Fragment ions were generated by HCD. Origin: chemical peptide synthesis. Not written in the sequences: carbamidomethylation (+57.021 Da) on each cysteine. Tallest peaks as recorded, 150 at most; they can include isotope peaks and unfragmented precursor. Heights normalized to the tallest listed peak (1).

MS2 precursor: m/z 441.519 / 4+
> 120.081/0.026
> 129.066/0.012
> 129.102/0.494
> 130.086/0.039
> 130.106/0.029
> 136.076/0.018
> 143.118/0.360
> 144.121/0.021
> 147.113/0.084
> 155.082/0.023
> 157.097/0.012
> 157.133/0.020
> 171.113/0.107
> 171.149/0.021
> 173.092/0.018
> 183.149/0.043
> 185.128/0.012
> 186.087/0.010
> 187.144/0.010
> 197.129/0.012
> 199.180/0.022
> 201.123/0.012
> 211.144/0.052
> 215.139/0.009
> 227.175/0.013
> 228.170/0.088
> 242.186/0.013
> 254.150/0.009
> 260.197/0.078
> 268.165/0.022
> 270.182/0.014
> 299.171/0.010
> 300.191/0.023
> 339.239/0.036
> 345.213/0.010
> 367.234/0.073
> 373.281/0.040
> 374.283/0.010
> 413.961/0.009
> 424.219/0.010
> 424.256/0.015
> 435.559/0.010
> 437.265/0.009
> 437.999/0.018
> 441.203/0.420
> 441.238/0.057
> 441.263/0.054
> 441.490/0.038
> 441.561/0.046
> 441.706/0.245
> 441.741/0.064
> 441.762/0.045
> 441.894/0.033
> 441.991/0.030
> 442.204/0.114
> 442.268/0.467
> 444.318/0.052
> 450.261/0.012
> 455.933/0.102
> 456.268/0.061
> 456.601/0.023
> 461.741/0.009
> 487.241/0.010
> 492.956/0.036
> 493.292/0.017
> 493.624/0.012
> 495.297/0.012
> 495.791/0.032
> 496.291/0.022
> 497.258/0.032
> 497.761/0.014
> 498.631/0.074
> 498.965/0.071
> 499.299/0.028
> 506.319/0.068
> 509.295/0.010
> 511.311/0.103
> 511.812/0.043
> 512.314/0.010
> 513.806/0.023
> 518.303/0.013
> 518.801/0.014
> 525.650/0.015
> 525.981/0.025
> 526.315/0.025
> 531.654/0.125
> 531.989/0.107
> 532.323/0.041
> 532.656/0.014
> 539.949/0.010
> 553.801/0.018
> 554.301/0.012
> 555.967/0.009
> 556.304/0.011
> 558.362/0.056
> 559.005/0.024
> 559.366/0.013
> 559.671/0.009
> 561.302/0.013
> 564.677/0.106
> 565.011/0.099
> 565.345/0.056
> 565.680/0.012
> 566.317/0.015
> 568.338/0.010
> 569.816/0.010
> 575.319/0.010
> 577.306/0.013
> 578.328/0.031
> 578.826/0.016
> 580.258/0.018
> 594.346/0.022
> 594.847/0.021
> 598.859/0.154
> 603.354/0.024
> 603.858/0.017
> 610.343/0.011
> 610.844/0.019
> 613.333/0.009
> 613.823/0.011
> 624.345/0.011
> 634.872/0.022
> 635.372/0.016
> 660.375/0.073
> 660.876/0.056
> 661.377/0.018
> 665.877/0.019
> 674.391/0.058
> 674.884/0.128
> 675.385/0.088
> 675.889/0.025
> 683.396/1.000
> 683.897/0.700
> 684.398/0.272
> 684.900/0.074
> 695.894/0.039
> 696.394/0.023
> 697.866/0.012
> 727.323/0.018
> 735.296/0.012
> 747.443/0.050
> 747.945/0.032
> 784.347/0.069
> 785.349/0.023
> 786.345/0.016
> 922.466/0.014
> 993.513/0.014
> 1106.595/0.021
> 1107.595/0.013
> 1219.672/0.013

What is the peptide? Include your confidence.
* AVVKPLERQPSNAILK | near certain, 99%

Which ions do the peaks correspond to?
683.40 (y12²⁺), 683.90 (y12²⁺ isotope), 129.10 (y1-H2O), 143.12 (a2), 684.40 (y12²⁺ 2nd isotope), 674.88 (y12-NH3²⁺), 531.65 (y14³⁺), 531.99 (y14³⁺ isotope), 171.11 (b2), 564.68 (y15³⁺), 511.31 (b9²⁺), 455.93 (y12³⁺), 565.01 (y15³⁺ isotope), 228.17 (internal VK), 675.39 (y12-NH3²⁺ isotope), 147.11 (y1), 260.20 (y2), 684.90 (y12²⁺ 3rd isotope), 498.63 (y13³⁺), 660.38 (b12²⁺), 498.97 (y13³⁺ isotope), 456.27 (y12³⁺ isotope), 674.39 (y12-H2O²⁺), 565.35 (y15³⁺ 2nd isotope), 558.36 (y5), 660.88 (b12²⁺ isotope), 444.32 (y4), 211.14 (internal PL), 747.44 (y13²⁺), 511.81 (b9²⁺ isotope), 183.15 (internal PL-CO), 532.32 (y14³⁺ 2nd isotope), 373.28 (y3), 130.09 (y1-NH3), 695.89 (b13²⁺), 339.24 (internal KPL), 747.95 (y13²⁺ isotope), 578.33 (y10²⁺), 130.11 (y1-H2O isotope), 499.30 (y13³⁺ 2nd isotope), 675.89 (y12-NH3²⁺ 2nd isotope), 603.35 (b11²⁺), 513.81 (y9²⁺), 696.39 (b13²⁺ isotope), 456.60 (y12³⁺ 2nd isotope), 496.29 (internal PLER), 634.87 (y11²⁺), 594.35 (b11-H2O²⁺), 199.18 (internal IL-CO), 144.12 (a2 isotope), 594.85 (b11-H2O²⁺ isotope), 157.13 (internal AI-CO), 661.38 (b12²⁺ 2nd isotope), 603.86 (b11²⁺ isotope), 635.37 (y11²⁺ isotope), 578.83 (y10²⁺ isotope), 270.18 (b3), 532.66 (y14³⁺ 3rd isotope), 242.19 (a3), 227.18 (internal IL), 559.37 (y5 isotope), 185.13 (internal AI), 565.68 (y15³⁺ 3rd isotope), 624.35 (internal PLERQ), 299.17 (internal NAI), 187.14 (y3²⁺), 569.82 (y10-NH3²⁺), 512.31 (b9²⁺ 2nd isotope), 374.28 (y3 isotope), 186.09 (internal NA), 437.27 (p-NH3⁴⁺)

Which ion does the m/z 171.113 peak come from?
Peak at m/z 171.113, assigned b2: the first 2 residues (AV), charge 1+.

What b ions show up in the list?
b2, b3, b9, b11, b12 and b13.

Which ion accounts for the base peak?
Peak m/z 683.396 -> y12²⁺: the last 12 residues (PLERQPSNAILK), charge 2+.

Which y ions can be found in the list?
y1, y2, y3, y4, y5, y9, y10, y11, y12, y13, y14 and y15.